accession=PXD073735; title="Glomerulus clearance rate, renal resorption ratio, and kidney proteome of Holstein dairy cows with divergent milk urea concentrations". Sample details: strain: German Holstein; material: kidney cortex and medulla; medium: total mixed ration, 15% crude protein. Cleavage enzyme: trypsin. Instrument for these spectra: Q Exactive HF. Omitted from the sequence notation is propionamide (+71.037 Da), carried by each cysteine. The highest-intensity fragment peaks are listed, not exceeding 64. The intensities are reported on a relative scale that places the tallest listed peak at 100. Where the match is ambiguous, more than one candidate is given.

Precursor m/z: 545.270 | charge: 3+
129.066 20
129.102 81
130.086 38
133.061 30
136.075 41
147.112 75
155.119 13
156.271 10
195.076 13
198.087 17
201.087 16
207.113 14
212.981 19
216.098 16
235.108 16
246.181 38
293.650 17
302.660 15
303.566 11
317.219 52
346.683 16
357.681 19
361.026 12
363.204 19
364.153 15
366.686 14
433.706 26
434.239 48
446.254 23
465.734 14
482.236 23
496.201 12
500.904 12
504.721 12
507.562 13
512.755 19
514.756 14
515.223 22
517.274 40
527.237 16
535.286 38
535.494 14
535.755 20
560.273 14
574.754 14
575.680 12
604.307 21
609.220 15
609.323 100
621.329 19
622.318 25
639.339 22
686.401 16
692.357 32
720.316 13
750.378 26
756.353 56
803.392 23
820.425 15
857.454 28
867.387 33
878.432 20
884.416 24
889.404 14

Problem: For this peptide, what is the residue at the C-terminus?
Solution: K (lysine).

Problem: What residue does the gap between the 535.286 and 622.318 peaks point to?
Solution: With a residue mass of 87.032, serine (S) matches the gap of 87.032.

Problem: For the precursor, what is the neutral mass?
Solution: 1632.788 Da, obtained as 3 × (m/z − 1.00728).

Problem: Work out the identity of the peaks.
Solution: 147.112: y1 +K | 246.181: y2 +V | 317.219: y3 +A | 609.323: y5 +YE | 756.353: y6 +M(ox) | 884.416: y7 +Q | 363.204: b3 +KAY | 434.239: b4 +A | 535.286: b5 +T | 622.318: b6 +S | 750.378: b7 +Q | 878.432: b8 +Q | 129.102: y1-18 | 130.086: y1-17 | 692.357: y6-64 | 867.387: y7-17 | 433.706: y7-18(2+) | 517.274: b5-18 | 604.307: b6-18 | 302.660: b6-18(2+) | 366.686: b7-18(2+) | 504.721: b9-17(2+) | 198.087: internal SQ-18 | 201.087: internal EA | 207.113: internal AY-28 | 216.098: internal SQ | 235.108: internal AY | 136.075: Y immonium

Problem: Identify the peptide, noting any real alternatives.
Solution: KAYATSQQM(ox)YEAVK
Probability correct: 0.99

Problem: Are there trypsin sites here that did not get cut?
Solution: The count is 1, after K1.

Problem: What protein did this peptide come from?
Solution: MICOS complex subunit MIC27 (APOL, Q3SZ27), residues 167 to 180 (shared; other genes: 1).

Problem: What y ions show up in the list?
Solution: y1, y2, y3, y5, y6 and y7.

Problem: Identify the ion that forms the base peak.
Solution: At m/z 609.323: y5, corresponding to the last 5 residues (YEAVK), charge 1+.